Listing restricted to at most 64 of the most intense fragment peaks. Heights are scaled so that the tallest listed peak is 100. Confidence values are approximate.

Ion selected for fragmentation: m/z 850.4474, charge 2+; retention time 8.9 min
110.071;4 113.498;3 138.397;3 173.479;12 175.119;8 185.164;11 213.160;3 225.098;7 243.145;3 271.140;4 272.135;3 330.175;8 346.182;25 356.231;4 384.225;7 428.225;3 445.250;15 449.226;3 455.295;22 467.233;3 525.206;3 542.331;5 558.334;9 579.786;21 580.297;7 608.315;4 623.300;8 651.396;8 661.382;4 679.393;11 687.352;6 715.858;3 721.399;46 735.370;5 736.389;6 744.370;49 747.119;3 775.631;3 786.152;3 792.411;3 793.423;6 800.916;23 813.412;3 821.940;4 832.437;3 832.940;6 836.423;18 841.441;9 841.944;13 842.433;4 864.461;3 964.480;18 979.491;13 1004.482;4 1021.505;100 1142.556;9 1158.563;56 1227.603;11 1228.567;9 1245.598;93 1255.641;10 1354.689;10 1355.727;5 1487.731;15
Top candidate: VLK(+114.04)SHGQDYLVGNR
Match probability: 0.99
Next best: none found
Monoisotopic mass: 1698.8802 Da
Share of listed intensity explained: 86%
Backbone bonds with an ion: 12 of 13
Precursor neutral mass: 1698.880 Da
Explained peaks:
175.119  y1
346.182  y3
445.250  y4
558.334  y5
721.399  y6
836.423  y7
964.480  y8
1021.505  y9
1158.563  y10
579.786  y10^2
1245.598  y11
623.300  y11^2
1487.731  y12
744.370  y12^2
800.916  y13^2
213.160  b2
455.295  b3
542.331  b4
679.393  b5
864.461  b7
979.491  b8
1142.556  b9
1255.641  b10
272.135  y2-NH3
428.225  y4-NH3
1004.482  y9-NH3
1228.567  y11-NH3
735.370  y12-H2O^2
661.382  b5-H2O
185.164  a2
651.396  a5
841.441  precursor-H2O^2
225.098  int(SH)
271.140  int(VGN)
330.175  int(K(+114.04)S)
356.231  int(LK(+114.04))
384.225  int(LVGN)
449.226  int(K(+114.04)SH-H2O)
467.233  int(K(+114.04)SH)
110.071  immonium H
841.944  precursor-H2O^2+i

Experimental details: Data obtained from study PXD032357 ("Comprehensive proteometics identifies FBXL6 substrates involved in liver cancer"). Source organism: Mus musculus. Conditions of this sample: material: liver tissue; health: hepatocellular carcinoma. Digestion protease: trypsin. Mass spectrometer: Orbitrap Fusion. Fragmentation method: HCD.